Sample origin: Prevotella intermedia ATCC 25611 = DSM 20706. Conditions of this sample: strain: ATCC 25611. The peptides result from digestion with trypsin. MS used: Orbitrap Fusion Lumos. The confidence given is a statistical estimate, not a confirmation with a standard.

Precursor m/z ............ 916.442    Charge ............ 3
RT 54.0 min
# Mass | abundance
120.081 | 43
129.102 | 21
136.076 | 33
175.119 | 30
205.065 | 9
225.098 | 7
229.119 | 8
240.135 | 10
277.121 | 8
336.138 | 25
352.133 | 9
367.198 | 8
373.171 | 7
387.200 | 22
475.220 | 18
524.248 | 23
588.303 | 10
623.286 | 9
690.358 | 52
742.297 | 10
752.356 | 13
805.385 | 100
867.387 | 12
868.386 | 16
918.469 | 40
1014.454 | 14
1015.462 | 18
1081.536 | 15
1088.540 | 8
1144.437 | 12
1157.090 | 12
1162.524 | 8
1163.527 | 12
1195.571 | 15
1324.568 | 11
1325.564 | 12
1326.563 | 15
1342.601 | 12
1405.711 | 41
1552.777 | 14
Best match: GSLDAEFTMDKFPLNYIN[Deamidated]GFVPDR
Certainty: 90%
Modifications: deamidation on N18 | Monoisotopic mass: 2746.2949 Da | Measured neutral mass: 2746.304 Da
Ion assignments: 120.081 = imm(F); 136.076 = imm(Y); 175.119 = y1; 229.119 = internal LD; 240.135 = b3-H2O; 277.121 = internal EF; 373.171 = b4; 387.200 = y3; 690.358 = y6; 805.385 = y7; 918.469 = y8; 1081.536 = y9; 1195.571 = y10; 1325.564 = b12-NH3; 1326.563 = b12-NH3 isotope; 1342.601 = b12; 1405.711 = y12; 1552.777 = y13